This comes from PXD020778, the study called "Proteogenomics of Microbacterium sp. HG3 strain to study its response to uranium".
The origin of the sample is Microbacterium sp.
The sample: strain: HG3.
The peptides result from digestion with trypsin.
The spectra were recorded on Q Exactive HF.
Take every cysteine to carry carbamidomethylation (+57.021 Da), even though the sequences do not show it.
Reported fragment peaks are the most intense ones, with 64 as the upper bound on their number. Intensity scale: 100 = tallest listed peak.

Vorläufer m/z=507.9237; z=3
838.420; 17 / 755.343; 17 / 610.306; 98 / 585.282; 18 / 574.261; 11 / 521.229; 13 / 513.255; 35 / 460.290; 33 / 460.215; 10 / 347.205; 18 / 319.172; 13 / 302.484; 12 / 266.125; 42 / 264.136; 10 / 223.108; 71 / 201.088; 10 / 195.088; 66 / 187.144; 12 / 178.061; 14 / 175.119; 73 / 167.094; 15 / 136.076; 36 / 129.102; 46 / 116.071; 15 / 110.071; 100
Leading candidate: GHAFTAVDLPGHGSR, confident
Calculated monoisotopic mass: 1520.7484 Da
Precursor mass error: +0.6 ppm
Matched intensity: 59%
Cleavages seen: 8 of 14
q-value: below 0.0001
Measured neutral mass: 1520.749 Da
Explained peaks:
| m/z | ion |
|---|---|
| 110.071 | immonium H |
| 167.094 | a2 |
| 175.119 | y1 |
| 195.088 | b2 |
| 266.125 | b3 |
| 319.172 | y3 |
| 513.255 | y5 |
| 585.282 | b6 |
| 610.306 | y6 |
| 838.420 | y8 |